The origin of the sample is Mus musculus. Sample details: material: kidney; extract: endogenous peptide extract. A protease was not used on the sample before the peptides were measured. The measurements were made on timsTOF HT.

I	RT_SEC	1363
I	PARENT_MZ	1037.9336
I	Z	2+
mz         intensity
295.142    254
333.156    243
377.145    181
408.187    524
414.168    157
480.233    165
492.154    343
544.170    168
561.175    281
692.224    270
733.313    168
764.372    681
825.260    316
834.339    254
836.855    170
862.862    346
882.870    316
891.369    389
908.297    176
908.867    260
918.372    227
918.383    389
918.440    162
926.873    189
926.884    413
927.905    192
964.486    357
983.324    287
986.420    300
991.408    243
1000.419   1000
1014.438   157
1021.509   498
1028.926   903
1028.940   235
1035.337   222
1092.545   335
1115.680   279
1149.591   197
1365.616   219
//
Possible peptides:
#1 SDSSDSMDTGAGSIREAGGAFG	very high
Modifications: none | Formula: C81H127N25O37S | Monoisotopic mass: 2073.8545 Da | Matched intensity: 66% | From protein: ATPase inhibitor, mitochondrial (Atp5if1, O35143) | Position in protein: 27-48 | Taxon: Mus musculus | Neutral mass: 2073.853 Da
Ions assigned:
ion	m/z
y4-H2O	333.16
y5	408.19
b5	492.15
b6-H2O	561.18
b7-H2O	692.22
y8	764.37
b8	825.26
b17^2	834.34
b18^2	862.86
b19^2	891.37
b9-H2O	908.30
b20-NH3^2	918.37
b20^2	926.88
y20-H2O^2	927.91
y10	964.49
b10	983.32
b21-H2O^2	991.41
b21^2	1000.42
y11	1021.51
precursor-H2O^2	1028.93
y12	1092.55